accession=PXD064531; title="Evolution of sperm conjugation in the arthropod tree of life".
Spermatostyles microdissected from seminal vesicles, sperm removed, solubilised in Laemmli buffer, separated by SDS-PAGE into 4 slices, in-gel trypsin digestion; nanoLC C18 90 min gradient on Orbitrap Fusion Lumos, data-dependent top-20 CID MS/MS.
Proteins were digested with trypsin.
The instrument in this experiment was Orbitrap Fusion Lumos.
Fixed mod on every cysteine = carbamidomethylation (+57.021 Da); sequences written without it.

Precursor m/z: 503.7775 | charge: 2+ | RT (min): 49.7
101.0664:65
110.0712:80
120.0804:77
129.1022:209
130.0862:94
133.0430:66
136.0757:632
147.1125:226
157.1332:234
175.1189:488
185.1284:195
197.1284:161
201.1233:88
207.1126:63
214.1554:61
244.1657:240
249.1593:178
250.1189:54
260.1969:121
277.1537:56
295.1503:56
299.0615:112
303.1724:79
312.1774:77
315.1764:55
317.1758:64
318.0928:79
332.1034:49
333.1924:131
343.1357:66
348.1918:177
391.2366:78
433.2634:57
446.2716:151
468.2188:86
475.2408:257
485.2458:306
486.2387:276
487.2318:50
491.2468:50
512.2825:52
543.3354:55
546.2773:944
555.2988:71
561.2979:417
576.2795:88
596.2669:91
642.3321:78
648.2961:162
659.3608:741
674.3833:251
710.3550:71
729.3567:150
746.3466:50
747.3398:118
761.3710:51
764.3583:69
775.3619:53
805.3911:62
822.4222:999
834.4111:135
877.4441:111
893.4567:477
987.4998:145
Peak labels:
175.1189	y1 +R
312.1774	y2 +H
475.2408	y3 +Y
546.2773	y4 +A
659.3608	y5 +L
822.4222	y6 +Y
893.4567	y7 +A
185.1284	b2 +LA
348.1918	b3 +Y
295.1503	y2-NH3
642.3321	y5-NH3
805.3911	y6-NH3
157.1332	a2
249.1593	YL-CO internal
277.1537	YL internal
110.0712	H immonium
136.0757	Y immonium
Top hit: LAYLAYHR [99%]
PTMs: none | Molecular formula: C48H71N13O11 | Theoretical neutral mass: 1005.5396 Da | Share of listed intensity explained: 52% | Cleavages seen: 7 of 7 | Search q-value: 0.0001 | Observed mass: 1005.540 Da | Residues the ladder does not order: none